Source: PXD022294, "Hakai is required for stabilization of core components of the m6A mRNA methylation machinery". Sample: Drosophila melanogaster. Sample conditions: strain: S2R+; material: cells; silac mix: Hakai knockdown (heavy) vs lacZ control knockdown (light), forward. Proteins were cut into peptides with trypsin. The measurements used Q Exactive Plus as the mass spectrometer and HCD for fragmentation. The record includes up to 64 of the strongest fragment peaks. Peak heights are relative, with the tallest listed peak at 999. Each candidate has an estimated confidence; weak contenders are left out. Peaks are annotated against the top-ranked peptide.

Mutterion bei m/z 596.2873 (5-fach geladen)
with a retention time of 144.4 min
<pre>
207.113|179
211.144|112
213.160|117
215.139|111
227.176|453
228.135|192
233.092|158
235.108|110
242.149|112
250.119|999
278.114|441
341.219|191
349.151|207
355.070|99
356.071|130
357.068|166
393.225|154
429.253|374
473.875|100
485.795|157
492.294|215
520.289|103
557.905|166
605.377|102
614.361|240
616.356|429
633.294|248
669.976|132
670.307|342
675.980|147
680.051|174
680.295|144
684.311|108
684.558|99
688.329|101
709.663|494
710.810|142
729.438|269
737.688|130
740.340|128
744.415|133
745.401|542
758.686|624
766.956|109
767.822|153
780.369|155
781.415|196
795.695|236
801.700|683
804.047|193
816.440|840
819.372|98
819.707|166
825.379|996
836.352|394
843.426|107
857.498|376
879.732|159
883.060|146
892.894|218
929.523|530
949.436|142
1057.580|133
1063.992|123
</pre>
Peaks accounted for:
mz,ion
825.38,y20³⁺
801.70,y19³⁺
758.69,y18³⁺
709.66,y17³⁺
227.18,b2
836.35,y13²⁺
633.29,y15³⁺
892.89,y14²⁺
492.29,int(QLLH)
349.15,int(NYA)
341.22,b3
557.91,y13³⁺
879.73,y21³⁺
393.23,y3
767.82,y12²⁺
675.98,y16³⁺
949.44,y15²⁺
740.34,y6
1063.99,y17²⁺
473.88,y11³⁺
ID: LINYAEFTQLLHDFHEEHAM(ox)EAFR
Conf.: 99%
Runners-up: none found
Elemental formula: C135H193N35O40S
Precursor error: +4.6 ppm
Matched intensity: 38%
Bonds covered: 14 of 23
Residues the ladder does not order: F14-H18, A19-E21, A22-R24